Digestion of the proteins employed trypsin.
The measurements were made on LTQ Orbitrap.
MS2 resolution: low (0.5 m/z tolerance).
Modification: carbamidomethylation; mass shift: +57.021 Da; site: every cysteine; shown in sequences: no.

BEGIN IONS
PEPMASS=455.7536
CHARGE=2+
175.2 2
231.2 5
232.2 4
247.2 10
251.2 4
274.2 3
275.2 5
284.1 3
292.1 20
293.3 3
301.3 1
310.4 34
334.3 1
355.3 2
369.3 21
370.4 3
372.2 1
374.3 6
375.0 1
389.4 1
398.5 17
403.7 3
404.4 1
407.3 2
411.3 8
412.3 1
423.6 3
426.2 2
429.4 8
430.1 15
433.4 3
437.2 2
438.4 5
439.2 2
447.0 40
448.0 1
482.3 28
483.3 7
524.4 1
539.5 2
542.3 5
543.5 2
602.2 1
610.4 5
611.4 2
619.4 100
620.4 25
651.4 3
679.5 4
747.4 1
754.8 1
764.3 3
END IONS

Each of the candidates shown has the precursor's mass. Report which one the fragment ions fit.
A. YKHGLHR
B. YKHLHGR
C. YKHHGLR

The answer is B. Compare the matched b and y ions: 8 for A, 12 for B and 8 for C.

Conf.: firm, 99%
Annotation:
369.3: y3
482.3: y4
619.4: y5
310.4: y5^2
374.3: y6^2
292.1: b2
429.4: b3
542.3: b4
679.5: b5
274.2: b2-H2O
275.2: b2-NH3
411.3: b3-H2O
651.4: a5
447.0: precursor-H2O^2
370.4: y3 isotope
483.3: y4 isotope
543.5: b4 isotope
620.4: y5 isotope